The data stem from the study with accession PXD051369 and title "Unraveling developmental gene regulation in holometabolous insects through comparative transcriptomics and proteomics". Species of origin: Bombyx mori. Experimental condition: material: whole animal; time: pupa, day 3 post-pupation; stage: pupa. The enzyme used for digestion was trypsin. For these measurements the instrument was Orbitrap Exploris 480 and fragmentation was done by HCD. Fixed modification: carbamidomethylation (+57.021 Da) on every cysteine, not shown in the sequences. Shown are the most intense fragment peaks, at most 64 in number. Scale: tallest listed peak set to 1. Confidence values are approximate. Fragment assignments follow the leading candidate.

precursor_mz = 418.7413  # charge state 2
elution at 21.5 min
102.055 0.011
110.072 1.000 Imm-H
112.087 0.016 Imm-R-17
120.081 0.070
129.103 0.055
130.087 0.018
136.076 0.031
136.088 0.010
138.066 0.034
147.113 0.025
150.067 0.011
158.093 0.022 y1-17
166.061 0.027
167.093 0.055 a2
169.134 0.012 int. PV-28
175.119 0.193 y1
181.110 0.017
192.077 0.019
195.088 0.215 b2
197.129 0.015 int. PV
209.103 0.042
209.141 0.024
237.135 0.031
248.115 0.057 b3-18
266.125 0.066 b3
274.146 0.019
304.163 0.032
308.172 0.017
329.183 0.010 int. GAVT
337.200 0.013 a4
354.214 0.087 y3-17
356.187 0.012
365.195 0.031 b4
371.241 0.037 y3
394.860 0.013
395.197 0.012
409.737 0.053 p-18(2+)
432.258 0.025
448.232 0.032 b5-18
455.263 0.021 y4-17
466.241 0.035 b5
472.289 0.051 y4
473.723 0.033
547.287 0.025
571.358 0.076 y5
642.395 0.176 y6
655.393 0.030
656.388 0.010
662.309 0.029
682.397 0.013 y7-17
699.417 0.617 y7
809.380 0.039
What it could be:
1. HGAVTPVR 0.99
Modifications: none
Elemental formula: C36H61N13O10
Monoisotopic mass: 835.4664 Da
Matched intensity: 80%
Bond coverage: 6 of 7
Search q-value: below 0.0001
Order taken from the database: P6-V7